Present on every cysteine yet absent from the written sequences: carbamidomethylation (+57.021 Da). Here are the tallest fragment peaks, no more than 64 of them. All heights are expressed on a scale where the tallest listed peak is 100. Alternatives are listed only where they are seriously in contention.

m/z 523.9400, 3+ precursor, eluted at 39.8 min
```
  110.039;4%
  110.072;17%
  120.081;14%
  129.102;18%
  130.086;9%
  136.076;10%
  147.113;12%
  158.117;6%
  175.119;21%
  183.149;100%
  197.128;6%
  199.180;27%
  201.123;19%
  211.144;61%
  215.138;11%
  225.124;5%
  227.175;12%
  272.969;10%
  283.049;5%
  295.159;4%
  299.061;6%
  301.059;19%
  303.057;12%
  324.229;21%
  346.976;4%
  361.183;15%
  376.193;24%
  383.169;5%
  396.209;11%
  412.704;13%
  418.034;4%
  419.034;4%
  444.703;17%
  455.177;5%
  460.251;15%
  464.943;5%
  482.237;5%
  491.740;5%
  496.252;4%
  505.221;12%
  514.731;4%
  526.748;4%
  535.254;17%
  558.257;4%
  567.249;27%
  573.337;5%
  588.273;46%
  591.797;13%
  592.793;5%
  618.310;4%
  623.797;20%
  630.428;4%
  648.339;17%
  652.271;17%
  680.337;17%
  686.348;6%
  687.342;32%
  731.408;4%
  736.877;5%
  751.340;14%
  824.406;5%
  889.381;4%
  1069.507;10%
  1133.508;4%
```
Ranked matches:
1) PLLLSGTHVM(+15.99)EGSGR - 99%
Molecular formula: C66H112N20O22S | Monoisotopic mass: 1568.7981 Da | Error: +0.1 ppm | Neutral mass: 1568.798 Da | Residues the ladder does not order: S5-T7, M10-E11, G12-G14
Explained peaks:
```
  110.039;4% ?
  110.072;17% Imm-H
  120.081;14% ?
  129.102;18% ?
  130.086;9% ?
  136.076;10% ?
  147.113;12% ?
  158.117;6% ?
  175.119;21% y1
  183.149;100% a2
  197.128;6% ?
  199.180;27% internal-LL-CO
  201.123;19% internal-LS
  211.144;61% b2
  215.138;11% ?
  225.124;5% ?
  227.175;12% internal-LL
  272.969;10% ?
  283.049;5% ?
  295.159;4% ?
  299.061;6% ?
  301.059;19% ?
  303.057;12% ?
  324.229;21% b3
  346.976;4% ?
  361.183;15% ?
  376.193;24% y4
  383.169;5% internal-SGTH
  396.209;11% ?
  412.704;13% y8-CH4SO++
  418.034;4% ?
  419.034;4% ?
  444.703;17% y8++
  455.177;5% ?
  460.251;15% ?
  464.943;5% ?
  482.237;5% ?
  491.740;5% ?
  496.252;4% ?
  505.221;12% ?
  514.731;4% y10-H2O++
  526.748;4% ?
  535.254;17% y11-CH4SO++
  558.257;4% ?
  567.249;27% y11++
  573.337;5% ?
  588.273;46% y6-CH4SO
  591.797;13% y12-CH4SO++
  592.793;5% ?
  618.310;4% ?
  623.797;20% y12++
  630.428;4% ?
  648.339;17% y13-CH4SO++
  652.271;17% y6
  680.337;17% y13++
  686.348;6% ?
  687.342;32% y7-CH4SO
  731.408;4% ?
  736.877;5% y14++
  751.340;14% y7
  824.406;5% y8-CH4SO
  889.381;4% ?
  1069.507;10% y11-CH4SO
  1133.508;4% y11
```

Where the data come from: The sample originates from Homo sapiens. Note that fragmentation was by HCD.